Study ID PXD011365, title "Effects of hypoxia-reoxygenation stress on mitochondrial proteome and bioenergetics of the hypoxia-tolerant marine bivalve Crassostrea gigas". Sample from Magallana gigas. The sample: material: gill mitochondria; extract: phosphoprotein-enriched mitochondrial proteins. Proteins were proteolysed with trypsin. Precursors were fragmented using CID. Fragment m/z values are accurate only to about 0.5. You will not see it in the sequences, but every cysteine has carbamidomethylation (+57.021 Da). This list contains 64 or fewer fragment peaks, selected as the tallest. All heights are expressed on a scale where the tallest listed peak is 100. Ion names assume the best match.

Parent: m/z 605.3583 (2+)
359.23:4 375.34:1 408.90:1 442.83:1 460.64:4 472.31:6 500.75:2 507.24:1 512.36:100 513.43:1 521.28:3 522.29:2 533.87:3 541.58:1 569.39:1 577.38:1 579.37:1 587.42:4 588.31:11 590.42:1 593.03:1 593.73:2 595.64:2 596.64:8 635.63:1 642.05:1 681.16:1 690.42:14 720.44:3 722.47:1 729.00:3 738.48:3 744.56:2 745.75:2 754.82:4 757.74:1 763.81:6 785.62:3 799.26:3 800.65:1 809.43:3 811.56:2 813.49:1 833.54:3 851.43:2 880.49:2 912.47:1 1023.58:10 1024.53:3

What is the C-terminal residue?
K, lysine.

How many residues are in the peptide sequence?
It contains 11 residues.

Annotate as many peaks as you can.
359.23 [y3 +PDK], 472.31 [y4 +L], 1023.58 [y9], 738.48 [b7], 720.44 [b7-H2O], 833.54 [b8-H2O], 512.36 [b5 or y9²⁺], 1024.53 [y9 M+1]

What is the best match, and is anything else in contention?
#1 SVPIDLLLPDK | 95%

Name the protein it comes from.
Saccharopine dehydrogenase (NAD(+), L-glutamate-forming) (A0A8W8LL21), residues 140 to 150; the same sequence is also encoded elsewhere (other genes: 1).